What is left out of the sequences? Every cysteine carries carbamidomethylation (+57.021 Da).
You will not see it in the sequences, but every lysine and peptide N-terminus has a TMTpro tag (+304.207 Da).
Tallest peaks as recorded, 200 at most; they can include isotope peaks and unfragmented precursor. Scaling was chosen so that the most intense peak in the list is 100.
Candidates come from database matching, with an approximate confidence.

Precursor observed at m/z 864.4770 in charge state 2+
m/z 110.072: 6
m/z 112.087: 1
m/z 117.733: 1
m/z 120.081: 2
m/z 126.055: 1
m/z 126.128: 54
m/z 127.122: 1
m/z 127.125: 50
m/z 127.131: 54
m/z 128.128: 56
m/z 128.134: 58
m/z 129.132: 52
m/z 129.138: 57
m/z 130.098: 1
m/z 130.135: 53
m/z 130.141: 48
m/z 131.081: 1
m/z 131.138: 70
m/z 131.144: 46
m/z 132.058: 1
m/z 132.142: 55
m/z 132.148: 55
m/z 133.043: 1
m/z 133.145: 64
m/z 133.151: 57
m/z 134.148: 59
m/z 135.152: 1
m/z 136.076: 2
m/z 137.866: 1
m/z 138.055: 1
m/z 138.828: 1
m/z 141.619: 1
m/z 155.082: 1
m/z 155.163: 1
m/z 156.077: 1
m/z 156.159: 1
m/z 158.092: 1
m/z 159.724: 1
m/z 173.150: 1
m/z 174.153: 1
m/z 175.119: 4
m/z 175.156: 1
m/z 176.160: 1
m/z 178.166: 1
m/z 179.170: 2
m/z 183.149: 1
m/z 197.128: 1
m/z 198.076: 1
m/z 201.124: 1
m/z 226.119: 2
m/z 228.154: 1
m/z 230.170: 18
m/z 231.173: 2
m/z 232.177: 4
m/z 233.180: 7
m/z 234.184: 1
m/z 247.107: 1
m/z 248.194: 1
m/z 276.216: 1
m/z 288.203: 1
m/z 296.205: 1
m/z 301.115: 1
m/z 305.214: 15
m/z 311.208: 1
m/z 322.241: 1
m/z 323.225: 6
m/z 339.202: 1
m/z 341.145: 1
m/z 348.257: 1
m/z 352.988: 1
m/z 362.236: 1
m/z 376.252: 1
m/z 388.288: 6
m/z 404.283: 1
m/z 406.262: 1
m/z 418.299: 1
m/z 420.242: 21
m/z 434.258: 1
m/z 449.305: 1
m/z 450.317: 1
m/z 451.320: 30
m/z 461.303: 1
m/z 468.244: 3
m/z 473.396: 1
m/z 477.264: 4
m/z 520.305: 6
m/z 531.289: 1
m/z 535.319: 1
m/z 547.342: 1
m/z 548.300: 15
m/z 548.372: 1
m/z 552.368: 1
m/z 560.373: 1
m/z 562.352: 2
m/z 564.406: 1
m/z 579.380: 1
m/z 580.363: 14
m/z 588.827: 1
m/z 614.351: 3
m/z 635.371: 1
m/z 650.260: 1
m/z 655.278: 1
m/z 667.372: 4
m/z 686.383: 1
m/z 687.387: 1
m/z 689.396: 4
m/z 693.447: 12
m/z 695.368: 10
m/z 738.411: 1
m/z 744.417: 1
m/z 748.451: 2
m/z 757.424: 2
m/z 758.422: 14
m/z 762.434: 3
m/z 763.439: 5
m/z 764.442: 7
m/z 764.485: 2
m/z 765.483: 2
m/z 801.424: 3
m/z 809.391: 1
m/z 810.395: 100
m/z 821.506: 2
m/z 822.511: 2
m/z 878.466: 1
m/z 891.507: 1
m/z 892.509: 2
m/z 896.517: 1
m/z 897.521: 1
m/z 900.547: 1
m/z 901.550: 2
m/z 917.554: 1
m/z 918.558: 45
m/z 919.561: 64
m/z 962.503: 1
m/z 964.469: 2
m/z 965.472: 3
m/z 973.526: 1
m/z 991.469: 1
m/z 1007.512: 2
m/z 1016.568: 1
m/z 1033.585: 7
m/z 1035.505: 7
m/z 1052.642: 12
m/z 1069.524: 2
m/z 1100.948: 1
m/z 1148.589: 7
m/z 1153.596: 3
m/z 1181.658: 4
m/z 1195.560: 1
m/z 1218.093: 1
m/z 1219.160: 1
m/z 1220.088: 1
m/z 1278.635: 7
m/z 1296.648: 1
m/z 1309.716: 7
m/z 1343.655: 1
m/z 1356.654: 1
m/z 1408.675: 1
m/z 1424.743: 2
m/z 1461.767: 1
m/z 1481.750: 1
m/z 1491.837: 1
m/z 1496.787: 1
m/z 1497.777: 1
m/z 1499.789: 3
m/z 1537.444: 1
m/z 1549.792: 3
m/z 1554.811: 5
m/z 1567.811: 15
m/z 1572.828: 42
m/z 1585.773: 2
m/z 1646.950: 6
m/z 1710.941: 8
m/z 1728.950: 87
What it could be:
1) DGAFDPGALEK - 99%
Precursor mass error: +0.4 ppm | Intensity explained: 73% | Protein match: 39S ribosomal protein L41, mitochondrial (MRPL41, A0A9F5IZS2) | Position in protein: 104-114 | Measured neutral mass: 1726.939 Da
Assigned peaks: 451.32: y1; 580.36: y2; 693.45: y3; 764.49: y4; 821.51: y5; 918.56: y6; 1033.59: y7; 420.24: b1; 477.26: b2; 548.30: b3; 695.37: b4; 810.40: b5; 964.47: b7; 1035.51: b8; 1148.59: b9; 562.35: y2-H2O; 900.55: y6-H2O; 1016.57: y7-NH3; 520.31: a3; 667.37: a4; 1007.51: a8; 155.08: PG internal; 226.12: PGA internal; 339.20: PGAL internal; 341.15: DPGA internal; 468.24: PGALE internal; 120.08: F immonium; 305.21: cleaved tag; 126.13: reporter; 127.12: reporter; 127.13: reporter; 127.13: reporter; 128.13: reporter; 128.13: reporter; 129.13: reporter; 129.14: reporter; 130.14: reporter; 130.14: reporter; 131.14: reporter; 131.14: reporter; 132.14: reporter; 132.15: reporter; 133.15: reporter; 133.15: reporter; 134.15: reporter; 135.15: reporter

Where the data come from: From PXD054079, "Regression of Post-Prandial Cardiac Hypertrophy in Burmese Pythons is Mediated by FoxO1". Source organism: Python bivittatus. The protein sample was treated with trypsin for digestion. The experiment used Q Exactive HF-X as its mass spectrometer. Note that fragments of known charge are reported as if singly charged.